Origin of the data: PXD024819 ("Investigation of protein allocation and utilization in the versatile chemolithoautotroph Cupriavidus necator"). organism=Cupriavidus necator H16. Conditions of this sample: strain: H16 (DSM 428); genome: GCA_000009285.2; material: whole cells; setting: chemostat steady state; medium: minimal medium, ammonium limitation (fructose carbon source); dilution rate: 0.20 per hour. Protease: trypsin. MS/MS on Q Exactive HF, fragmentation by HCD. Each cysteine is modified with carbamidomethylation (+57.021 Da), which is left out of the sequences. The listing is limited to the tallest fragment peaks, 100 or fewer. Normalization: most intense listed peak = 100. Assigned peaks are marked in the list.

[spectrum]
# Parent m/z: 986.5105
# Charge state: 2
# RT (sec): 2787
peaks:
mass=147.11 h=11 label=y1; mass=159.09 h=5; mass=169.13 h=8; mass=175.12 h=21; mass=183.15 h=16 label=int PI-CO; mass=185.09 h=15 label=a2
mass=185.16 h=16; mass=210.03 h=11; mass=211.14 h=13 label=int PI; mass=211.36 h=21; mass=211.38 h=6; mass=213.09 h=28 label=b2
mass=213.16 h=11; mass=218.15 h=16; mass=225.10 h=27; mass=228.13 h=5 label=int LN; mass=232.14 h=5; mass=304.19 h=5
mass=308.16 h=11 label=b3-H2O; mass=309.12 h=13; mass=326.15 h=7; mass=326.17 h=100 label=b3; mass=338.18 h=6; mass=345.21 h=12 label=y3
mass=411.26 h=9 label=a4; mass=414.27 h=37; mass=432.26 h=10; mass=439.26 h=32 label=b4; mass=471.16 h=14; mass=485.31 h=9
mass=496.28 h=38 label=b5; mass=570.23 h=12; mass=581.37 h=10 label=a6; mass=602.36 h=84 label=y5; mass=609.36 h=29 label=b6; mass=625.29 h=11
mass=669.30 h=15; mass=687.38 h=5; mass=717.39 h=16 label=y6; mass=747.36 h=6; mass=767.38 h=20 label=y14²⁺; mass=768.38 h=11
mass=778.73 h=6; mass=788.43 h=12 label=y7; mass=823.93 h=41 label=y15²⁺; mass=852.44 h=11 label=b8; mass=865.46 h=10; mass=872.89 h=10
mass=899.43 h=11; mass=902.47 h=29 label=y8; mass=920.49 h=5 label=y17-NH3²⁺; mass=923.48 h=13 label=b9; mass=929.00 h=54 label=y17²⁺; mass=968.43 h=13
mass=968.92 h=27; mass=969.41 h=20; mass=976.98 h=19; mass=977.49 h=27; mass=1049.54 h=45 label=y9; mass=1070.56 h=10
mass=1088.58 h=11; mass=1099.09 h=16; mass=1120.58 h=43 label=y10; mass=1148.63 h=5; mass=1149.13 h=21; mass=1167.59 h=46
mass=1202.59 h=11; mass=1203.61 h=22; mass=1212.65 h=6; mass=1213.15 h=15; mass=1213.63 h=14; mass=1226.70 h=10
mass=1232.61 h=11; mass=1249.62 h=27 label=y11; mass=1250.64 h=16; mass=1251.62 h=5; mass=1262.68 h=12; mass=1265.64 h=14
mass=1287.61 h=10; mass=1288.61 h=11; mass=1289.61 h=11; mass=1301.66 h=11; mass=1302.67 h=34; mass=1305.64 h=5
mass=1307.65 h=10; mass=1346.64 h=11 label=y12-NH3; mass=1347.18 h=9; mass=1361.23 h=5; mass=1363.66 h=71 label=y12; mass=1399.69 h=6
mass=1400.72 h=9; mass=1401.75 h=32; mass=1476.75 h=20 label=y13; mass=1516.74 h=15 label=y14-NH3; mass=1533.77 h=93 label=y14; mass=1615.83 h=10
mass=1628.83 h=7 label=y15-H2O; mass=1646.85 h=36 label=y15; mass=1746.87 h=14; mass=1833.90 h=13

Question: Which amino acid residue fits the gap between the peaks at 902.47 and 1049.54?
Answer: Spacing 147.07 -> phenylalanine (F), residue mass 147.07.

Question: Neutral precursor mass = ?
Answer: From (m/z − 1.00728) × 2 we get 1971.006 Da.

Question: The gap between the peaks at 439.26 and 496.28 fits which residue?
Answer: Spacing 57.02 -> glycine (G), residue mass 57.02.

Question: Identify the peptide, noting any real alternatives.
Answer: DPILGLNEAFNADTRPTK (99%)

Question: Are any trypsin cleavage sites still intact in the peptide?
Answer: None present.